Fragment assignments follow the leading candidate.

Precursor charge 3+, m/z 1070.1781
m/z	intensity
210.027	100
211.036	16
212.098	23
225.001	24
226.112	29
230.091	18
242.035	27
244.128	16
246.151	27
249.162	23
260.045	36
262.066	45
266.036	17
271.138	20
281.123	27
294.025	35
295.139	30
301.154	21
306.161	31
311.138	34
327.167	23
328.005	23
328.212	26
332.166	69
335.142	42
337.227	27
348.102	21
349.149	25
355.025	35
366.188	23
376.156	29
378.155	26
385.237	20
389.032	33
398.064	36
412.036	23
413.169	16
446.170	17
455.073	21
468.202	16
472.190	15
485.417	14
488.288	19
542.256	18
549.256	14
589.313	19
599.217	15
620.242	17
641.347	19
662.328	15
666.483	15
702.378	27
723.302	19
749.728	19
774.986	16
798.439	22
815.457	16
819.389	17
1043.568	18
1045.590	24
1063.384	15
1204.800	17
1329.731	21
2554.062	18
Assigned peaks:
| m/z | ion |
|---|---|
| 488.288 | y4 |
| 702.378 | y6 |
| 815.457 | y7 |
| 1043.568 | y9 |
| 446.170 | b4 |
| 798.439 | y7-NH3 |
Interpretation: MADQYIEVPGGTNNNNYANVDLIVDIAER
Est. probability: 60%
Other possibilities: other, probability 40%

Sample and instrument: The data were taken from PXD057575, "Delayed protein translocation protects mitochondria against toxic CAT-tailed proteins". Sample species: Saccharomyces cerevisiae. Recorded for this sample: material: cells; treatment: GFP-Trap pull-down of NS-mtGFP; medium: SLac-Ura with 0.5% galactose; time: 20 h growth; extract: on-bead tryptic digest. Enzyme used for proteolysis: trypsin. Tandem mass spectra were obtained on impact II. Peaks come from MaxQuant's processed lists, in which most multiply charged fragments are given as 1+.